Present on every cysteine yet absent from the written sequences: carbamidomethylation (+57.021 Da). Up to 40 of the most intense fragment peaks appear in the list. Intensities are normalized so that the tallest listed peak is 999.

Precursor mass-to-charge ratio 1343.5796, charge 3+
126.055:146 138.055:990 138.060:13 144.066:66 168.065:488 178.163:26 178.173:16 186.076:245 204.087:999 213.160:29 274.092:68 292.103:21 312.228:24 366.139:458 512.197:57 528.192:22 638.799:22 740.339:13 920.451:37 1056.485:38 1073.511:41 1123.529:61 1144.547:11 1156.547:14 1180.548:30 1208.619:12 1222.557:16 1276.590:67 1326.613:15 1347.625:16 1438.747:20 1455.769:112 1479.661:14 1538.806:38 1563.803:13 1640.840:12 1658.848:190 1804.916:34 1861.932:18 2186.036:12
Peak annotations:
1073.511	y10
1144.547	y11 +A
213.160	b2 +VL
312.228	b3 +V
1208.619	b12
1056.485	y10-NH3
138.055	ox HexNAc fragment
144.066	ox HexNAc fragment
168.065	ox HexNAc-2H2O
186.076	ox HexNAc-H2O
204.087	ox HexNAc
274.092	ox NeuAc-H2O
292.103	ox NeuAc
366.139	ox HexHexNAc
512.197	ox HexHexNAcFuc
528.192	ox Hex2HexNAc
1455.769	Y0
1658.848	Y1
1804.916	Y1+Fuc
1861.932	Y2
2186.036	Y4
Putative peptide: VLVAPPSEEANTTK carrying about 2571 Da of N-glycan of unsettled composition, taking the precursor as the M+2 isotope peak
Assignment confidence: probable
Observed mass: 4027.717 Da

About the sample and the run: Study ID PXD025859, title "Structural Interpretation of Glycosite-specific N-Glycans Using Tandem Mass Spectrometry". Conditions of this sample: organism: Mus musculus; material: brain; treatment: untreated; extract: C18 desalting, MAX then HILIC glycopeptide enrichment. Protein digestion was performed with trypsin. How were the spectra acquired? On Orbitrap Fusion Lumos, using HCD.